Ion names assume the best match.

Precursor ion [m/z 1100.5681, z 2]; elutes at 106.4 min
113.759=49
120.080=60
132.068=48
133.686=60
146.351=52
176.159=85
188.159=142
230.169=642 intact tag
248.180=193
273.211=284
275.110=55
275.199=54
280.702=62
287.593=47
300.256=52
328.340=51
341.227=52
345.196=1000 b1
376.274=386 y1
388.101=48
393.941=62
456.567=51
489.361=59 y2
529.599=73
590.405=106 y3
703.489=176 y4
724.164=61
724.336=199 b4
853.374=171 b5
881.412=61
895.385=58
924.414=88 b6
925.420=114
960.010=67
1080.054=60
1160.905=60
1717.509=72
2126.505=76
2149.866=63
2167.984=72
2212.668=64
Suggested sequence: (tmt)-N(deam)YTDEAIETDDLTIK(tmt) (confident, 99%)
Modified residues: a TMT 6/10/11-plex tag on the N-terminus, deamidation on N1 and a TMT 6/10/11-plex tag on K15
Monoisotopic mass: 2199.1200 Da
Precursor error: +0.7 ppm
Intensity explained: 54%
Backbone bonds with an ion: 8 of 14
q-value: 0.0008
Source protein: Proteasome subunit alpha type-7 (PSMA7, O14818)
Position in protein: 175-189
Taxon: Homo sapiens
Measured neutral mass: 2199.122 Da
Order taken from the database: Y2-D4, I7-D11

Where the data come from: This sample is of Homo sapiens origin. The sample: strain: KKU-213; material: biliary tract cancer cells; extract: whole proteome. Digestion protease: trypsin. Spectrometer: Q Exactive.